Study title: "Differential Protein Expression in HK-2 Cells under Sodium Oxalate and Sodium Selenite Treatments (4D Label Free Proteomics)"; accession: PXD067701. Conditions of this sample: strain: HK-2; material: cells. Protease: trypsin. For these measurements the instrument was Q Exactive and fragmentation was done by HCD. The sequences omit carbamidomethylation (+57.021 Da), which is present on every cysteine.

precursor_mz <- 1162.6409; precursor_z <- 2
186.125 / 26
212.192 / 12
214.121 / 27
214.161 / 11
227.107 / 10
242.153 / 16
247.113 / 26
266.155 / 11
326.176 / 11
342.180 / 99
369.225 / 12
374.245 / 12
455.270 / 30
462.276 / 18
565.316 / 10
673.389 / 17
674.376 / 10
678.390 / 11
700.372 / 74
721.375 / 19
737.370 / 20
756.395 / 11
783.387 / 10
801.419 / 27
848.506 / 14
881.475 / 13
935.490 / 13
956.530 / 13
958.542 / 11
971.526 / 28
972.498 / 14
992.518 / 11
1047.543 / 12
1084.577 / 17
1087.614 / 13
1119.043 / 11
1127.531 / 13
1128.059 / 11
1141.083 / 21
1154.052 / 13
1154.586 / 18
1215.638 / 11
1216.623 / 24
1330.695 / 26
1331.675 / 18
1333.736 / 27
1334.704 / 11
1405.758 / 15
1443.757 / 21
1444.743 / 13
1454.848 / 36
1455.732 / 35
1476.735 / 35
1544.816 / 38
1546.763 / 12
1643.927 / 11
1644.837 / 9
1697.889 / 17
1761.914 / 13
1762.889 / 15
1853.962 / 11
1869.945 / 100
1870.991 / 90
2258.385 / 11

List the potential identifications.
NVQLPEVTINEETALAEVNLK
Assignment confidence: very high

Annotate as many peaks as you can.
186.13: a2
214.12: b2
342.18: b3
374.25: y3
455.27: b4
673.39: y6
881.48: b8
935.49: y17^2
958.54: y9
1047.54: y19-NH3^2
1087.61: y10
1216.62: y11
1330.70: y12
1443.76: y13
1544.82: y14
1869.95: y17

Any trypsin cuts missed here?
None were missed.

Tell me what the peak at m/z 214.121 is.
Peak m/z 214.121 -> b2: the first 2 residues (NV), charge 1+.